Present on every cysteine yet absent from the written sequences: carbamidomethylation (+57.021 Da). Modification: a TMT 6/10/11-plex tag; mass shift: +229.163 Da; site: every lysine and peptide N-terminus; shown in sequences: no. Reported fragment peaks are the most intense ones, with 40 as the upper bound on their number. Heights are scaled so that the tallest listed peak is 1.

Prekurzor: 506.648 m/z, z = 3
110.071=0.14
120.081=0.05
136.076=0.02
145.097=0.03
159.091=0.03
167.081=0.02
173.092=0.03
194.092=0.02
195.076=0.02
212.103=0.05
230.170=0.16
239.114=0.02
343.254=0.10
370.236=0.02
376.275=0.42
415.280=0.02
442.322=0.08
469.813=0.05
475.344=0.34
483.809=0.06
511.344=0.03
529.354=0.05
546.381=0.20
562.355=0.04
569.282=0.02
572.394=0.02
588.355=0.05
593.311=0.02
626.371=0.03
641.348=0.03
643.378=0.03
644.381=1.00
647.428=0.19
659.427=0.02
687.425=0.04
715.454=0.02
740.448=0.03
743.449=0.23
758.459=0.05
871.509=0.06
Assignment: LVSDVQTAVK, probability 99%
Modifications: only the fixed ones
Explained intensity: 78%
Bond coverage: 9 of 9
Protein match: Prosaposin (Psap, Q61207)
Residues: 203-212
Protein's organism: Mus musculus
Peaks accounted for: int TA-CO = 145.097; int TA = 173.092; whole tag = 230.170; b1 = 343.254; y1 = 376.275; b2 = 442.322; y2 = 475.344; b3-H2O = 511.344; b3 = 529.354; y3 = 546.381; b4-H2O = 626.371; b4 = 644.381; y4 = 647.428; a5 = 715.454; b5 = 743.449; y5-NH3 = 758.459; b6 = 871.509

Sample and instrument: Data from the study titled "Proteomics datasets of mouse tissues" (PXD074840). The biological material was derived from Mus musculus. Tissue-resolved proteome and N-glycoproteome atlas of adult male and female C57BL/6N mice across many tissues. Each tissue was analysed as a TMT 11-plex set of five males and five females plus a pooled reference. Experimental condition: strain: C57BL/6N; sex: male and female mixed in TMT set. Protease: trypsin. The measurements used Orbitrap Exploris 240 as the mass spectrometer and HCD for fragmentation.